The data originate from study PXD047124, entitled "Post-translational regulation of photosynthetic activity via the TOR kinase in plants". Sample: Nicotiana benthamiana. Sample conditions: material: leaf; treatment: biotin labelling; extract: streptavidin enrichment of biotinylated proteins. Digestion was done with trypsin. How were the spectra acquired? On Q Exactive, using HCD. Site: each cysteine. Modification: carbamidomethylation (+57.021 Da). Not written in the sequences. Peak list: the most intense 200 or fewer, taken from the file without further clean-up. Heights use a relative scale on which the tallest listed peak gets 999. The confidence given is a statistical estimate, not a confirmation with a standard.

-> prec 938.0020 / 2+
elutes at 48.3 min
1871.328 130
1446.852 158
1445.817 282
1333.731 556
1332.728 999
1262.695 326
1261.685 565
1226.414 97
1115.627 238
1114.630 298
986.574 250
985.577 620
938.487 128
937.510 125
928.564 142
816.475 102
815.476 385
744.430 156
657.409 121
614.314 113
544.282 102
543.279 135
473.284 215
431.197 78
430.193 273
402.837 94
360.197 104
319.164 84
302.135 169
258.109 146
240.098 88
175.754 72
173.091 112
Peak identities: y3 +QGR 360.197; y4 +I 473.284; y6 +AI 657.409; y7 +S 744.430; y8 +A 815.476; y9 +I 928.564; y10 +G 985.577; y11 +E 1114.630; y12 +F 1261.685; y13 +A 1332.728; y14 +I 1445.817; b2 +TA 173.091; b3 +E 302.135; b4 +Q 430.193; b5 +I 543.279; b6 +A 614.314; internal-EQ-H2O 240.098; internal-EQ 258.109; b4 iso1 431.197; b5 iso1 544.282; y8 iso1 816.475; y10 iso1 986.574; y11 iso1 1115.627; y12 iso1 1262.695; y13 iso1 1333.731
Rank 1: TAEQIAFEGIASAIIQGR
Estimated confidence: very high
Modifications: none | Calculated monoisotopic mass: 1873.9898 Da | Error: -0.2 ppm | Matched intensity: 88% | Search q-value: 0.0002 | Neutral mass: 1873.989 Da